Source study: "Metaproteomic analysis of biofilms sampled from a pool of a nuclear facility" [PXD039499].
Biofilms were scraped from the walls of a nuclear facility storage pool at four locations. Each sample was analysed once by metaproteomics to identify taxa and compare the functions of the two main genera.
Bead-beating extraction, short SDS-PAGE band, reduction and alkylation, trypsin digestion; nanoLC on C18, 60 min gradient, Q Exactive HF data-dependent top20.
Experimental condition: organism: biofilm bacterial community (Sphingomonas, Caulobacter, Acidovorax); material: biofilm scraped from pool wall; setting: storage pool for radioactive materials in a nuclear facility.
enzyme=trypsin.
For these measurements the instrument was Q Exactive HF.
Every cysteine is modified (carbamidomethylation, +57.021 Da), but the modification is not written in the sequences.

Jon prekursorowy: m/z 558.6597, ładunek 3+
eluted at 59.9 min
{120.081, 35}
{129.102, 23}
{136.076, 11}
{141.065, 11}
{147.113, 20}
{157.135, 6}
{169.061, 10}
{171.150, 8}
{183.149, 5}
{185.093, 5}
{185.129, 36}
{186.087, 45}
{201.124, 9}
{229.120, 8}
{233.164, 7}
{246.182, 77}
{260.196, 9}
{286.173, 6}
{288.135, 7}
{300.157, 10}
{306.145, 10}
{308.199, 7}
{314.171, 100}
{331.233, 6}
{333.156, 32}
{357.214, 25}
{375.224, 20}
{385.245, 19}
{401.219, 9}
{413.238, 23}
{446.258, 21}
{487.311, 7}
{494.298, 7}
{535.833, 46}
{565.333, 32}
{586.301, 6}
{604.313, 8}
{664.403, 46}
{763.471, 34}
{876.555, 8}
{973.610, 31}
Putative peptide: ANFLASPPLVVAYALK, firm
Elemental formula: C81H128N18O20
Theoretical neutral mass: 1672.9552 Da
Precursor error: +1.2 ppm
Matched intensity: 57%
Cleavages seen: 12 of 15
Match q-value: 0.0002
Ion assignments:
120.081  imm(F)
129.102  y1-H2O
136.076  imm(Y)
147.113  y1
157.135  int. LA-CO
169.061  b2-NH3
185.093  int. SP
185.129  int. LA
186.087  b2
260.196  y2
306.145  int. AYA
308.199  int. PPL
331.233  y3
333.156  b3
487.311  y9^2
494.298  y4
535.833  y10^2
565.333  y5
586.301  b6-H2O
604.313  b6
664.403  y6
763.471  y7
876.555  y8
973.610  y9